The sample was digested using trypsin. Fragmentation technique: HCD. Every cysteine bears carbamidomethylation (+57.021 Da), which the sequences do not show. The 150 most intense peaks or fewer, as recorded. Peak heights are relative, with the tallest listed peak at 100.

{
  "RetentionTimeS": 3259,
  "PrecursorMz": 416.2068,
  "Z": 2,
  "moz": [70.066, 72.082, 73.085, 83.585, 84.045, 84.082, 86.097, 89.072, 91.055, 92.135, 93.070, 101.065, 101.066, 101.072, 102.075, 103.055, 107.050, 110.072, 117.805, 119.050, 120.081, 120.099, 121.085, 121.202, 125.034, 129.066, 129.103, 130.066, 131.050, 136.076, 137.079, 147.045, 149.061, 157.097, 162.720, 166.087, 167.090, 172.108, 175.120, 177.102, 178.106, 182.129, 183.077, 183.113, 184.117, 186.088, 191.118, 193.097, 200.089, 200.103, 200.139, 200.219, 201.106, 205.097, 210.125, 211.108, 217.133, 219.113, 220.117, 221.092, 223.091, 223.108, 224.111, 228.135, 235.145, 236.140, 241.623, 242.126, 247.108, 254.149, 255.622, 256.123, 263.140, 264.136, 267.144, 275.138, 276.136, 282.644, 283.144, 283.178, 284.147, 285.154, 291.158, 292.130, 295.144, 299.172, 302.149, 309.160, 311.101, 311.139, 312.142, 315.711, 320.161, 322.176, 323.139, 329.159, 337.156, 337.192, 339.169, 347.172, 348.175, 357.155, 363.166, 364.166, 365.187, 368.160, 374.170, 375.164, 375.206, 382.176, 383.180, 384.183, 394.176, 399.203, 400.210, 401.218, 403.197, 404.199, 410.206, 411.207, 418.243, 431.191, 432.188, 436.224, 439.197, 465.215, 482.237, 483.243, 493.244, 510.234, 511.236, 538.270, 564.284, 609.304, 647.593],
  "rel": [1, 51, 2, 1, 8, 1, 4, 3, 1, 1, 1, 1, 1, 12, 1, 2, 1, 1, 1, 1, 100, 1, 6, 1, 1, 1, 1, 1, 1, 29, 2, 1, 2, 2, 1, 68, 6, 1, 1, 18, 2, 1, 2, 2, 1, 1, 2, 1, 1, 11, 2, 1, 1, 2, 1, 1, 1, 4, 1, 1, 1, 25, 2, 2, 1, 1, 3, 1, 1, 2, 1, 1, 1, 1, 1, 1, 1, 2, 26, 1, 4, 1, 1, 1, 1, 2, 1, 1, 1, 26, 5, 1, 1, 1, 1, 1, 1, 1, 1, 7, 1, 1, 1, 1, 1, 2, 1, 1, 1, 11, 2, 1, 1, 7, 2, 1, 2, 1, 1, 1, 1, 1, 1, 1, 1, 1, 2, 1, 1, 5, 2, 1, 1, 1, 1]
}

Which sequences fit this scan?
YFAQVGF 0.90

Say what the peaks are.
{"72.082": "imm V", "73.085": "imm V iso1", "84.045": "imm Q-NH3", "101.072": "imm Q", "102.075": "imm Q iso1", "120.081": "imm F", "121.085": "imm F iso1", "129.103": "internal VG-CO", "136.076": "imm Y", "137.079": "imm Y iso1", "157.097": "internal VG", "166.087": "y1", "167.090": "y1 iso1", "172.108": "internal AQ-CO", "191.118": "internal FA-CO", "200.103": "internal AQ", "200.139": "internal QV-CO", "201.106": "internal AQ iso1", "205.097": "y2-H2O", "219.113": "internal FA", "220.117": "internal FA iso1", "223.108": "y2", "224.111": "y2 iso1", "228.135": "internal QV", "283.144": "a2", "284.147": "a2 iso1", "285.154": "internal QVG", "299.172": "internal AQV", "311.139": "b2", "312.142": "b2 iso1", "322.176": "y3", "347.172": "internal FAQ", "348.175": "internal FAQ iso1", "382.176": "b3", "383.180": "b3 iso1", "384.183": "b3 iso2", "482.237": "a4", "483.243": "a4 iso1", "510.234": "b4", "511.236": "b4 iso1", "609.304": "b5"}